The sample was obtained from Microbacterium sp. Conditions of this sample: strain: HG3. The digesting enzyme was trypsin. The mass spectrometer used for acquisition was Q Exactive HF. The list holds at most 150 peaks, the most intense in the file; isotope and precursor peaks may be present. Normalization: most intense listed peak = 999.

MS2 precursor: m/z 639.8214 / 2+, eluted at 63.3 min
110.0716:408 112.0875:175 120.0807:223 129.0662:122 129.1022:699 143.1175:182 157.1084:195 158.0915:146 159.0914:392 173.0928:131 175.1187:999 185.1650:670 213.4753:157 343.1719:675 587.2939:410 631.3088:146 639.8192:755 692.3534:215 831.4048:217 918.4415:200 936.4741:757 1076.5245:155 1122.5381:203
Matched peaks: Imm-R-NH3 (112.0875), Imm-F (120.0807), y1-H2O+ (157.1084), y1-NH3+ (158.0915), Imm-W (159.0914), y1+ (175.1187), b3+ (343.1719), b5+ (587.2939), precursor-NH3++ (631.3088), precursor++ (639.8192), y5+ (692.3534), b7+ (831.4048), b8+ (918.4415), y7+ (936.4741), y9+ (1122.5381)
Hits:
* RGEPFPFSWR, 0.99
Modified residues: none
Calculated monoisotopic mass: 1277.6305 Da
Precursor mass error: -1.8 ppm
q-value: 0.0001
From protein: ATP-dependent DNA ligase (NMQ05_15125, A0ACD4B400)
Residues: 32-41
Neutral mass: 1277.628 Da